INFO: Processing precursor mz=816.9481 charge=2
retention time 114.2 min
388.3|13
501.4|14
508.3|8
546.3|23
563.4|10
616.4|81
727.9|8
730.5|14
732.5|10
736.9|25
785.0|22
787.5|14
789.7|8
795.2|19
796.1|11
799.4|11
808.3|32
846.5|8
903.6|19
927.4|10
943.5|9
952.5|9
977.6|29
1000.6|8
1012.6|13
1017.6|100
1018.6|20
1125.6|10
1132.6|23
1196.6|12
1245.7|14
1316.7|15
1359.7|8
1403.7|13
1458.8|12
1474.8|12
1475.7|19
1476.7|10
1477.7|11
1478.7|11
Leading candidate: (tmt)-SALDNGPQIAYVR
Confidence: almost certain
Modifications: a TMT 6/10/11-plex tag on the N-terminus | Elemental formula: C69[13C]4H118N19[15N]O22 | Theoretical neutral mass: 1631.8834 Da | Matched intensity: 62% | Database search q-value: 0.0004 | Organism: Mus musculus | Precursor neutral mass: 1631.882 Da | Order taken from the database: P7-Q8
Ion assignments: 388.3 [b2]; 501.4 [b3]; 508.3 [y4]; 616.4 [b4]; 730.5 [b5]; 732.5 [y6-17]; 787.5 [b6]; 808.3 [prec-18(2+)]; 846.5 [y7]; 903.6 [y8]; 1000.6 [y9-17]; 1012.6 [b8]; 1017.6 [y9]; 1018.6 [y9 13C]; 1125.6 [b9]; 1132.6 [y10]; 1196.6 [b10]; 1245.7 [y11]; 1316.7 [y12]; 1359.7 [b11]; 1458.8 [b12]

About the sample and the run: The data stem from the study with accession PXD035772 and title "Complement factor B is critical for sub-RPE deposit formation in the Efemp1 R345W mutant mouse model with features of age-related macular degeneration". The sample comes from Mus musculus. Enzyme: trypsin. Setup: Orbitrap Fusion Lumos, CID. MS2 resolution: low (0.5 m/z tolerance).